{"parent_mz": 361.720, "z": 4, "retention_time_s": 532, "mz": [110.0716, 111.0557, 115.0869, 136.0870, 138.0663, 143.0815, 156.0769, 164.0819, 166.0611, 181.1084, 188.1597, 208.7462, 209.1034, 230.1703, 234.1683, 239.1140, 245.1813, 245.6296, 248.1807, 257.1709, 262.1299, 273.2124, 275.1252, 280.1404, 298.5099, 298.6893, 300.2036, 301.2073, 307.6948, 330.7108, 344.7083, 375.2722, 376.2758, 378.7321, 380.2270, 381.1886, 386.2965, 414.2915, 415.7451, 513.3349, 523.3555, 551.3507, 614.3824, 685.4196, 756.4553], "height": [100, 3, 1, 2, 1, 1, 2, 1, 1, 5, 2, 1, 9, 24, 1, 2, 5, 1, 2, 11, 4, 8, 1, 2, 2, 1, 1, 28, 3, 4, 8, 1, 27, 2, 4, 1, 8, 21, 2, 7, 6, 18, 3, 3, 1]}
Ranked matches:
#1 (+229.16)-AIHHAATHK(+229.16) (prob. 0.99)
Monoisotopic mass: 1442.8512 Da | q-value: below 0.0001 | Source protein: Ras and Rab interactor 1 (RIN1, Q13671) | Location: 164-172 | Taxon: Homo sapiens | Order not shown by the fragments: none
Peak annotations: H immonium = 110.07, int AA-CO = 115.09, int AA = 143.08, int HA-CO = 181.11, int HA = 209.10, intact tag = 230.17, int TH = 239.11, y2++ = 257.17, a1 = 273.21, int HH = 275.13, int HAA = 280.14, y6+++ = 298.51, y3-H2O++ = 298.69, b1 = 301.21, y3++ = 307.69, b4++ = 344.71, y1 = 376.28, y5++ = 378.73, b5++ = 380.23, int HAAT = 381.19, a2 = 386.30, b2 = 414.29, b6++ = 415.75, y2 = 513.33, a3 = 523.36, b3 = 551.35, y3 = 614.38, y4 = 685.42, y5 = 756.46

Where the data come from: Sample species: Homo sapiens. Recorded for this sample: run type: fraction series; material: cells; fraction: 6. Enzymatic digestion was performed using trypsin. Instrument: Q Exactive HF (fragmentation by HCD).